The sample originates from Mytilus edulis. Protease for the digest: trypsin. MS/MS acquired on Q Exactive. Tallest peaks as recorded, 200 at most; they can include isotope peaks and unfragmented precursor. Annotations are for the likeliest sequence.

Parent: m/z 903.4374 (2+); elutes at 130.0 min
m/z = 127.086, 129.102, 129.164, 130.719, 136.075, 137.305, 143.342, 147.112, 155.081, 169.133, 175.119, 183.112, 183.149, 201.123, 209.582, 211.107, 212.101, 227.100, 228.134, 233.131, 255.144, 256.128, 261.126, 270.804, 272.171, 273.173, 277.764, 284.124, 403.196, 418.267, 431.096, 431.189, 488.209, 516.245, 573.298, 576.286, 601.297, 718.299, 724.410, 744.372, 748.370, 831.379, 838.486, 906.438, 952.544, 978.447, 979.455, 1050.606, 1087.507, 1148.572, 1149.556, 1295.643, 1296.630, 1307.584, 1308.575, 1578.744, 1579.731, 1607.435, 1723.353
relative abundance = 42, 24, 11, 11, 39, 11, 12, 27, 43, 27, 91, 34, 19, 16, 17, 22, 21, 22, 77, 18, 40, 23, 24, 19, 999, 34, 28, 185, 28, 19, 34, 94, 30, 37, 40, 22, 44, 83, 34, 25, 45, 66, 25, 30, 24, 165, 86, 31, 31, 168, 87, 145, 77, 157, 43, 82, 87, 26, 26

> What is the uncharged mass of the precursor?
It is 1804.860 Da, since (m/z − 1.00728) × 2 gives that value.

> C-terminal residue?
Arginine, R.

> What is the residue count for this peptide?
Residues: 16.

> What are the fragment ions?
internal-PG-CO = 127.086, internal-PG = 155.081, y1 = 175.119, internal-LS-H2O = 183.112, internal-LS = 201.123, b2-NH3 = 211.107, internal-NP = 212.101, b2 = 228.134, y2-NH3 = 255.144, y2 = 272.171, y2 iso1 = 273.173, internal-PGE = 284.124, internal-PGEF = 431.189, y4 = 516.245, internal-PGEFGL = 601.297, y6 = 718.299, y7 = 831.379, y8 = 978.447, y8 iso1 = 979.455, y10 = 1148.572, y11 = 1295.643, y14 = 1578.744

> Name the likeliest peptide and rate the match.
1. INPGEFGLFLSDEDPR: 99%

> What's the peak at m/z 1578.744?
You are looking at y14 at m/z 1578.744, which corresponds to the last 14 residues (PGEFGLFLSDEDPR), charge 1+.

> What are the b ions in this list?
b2.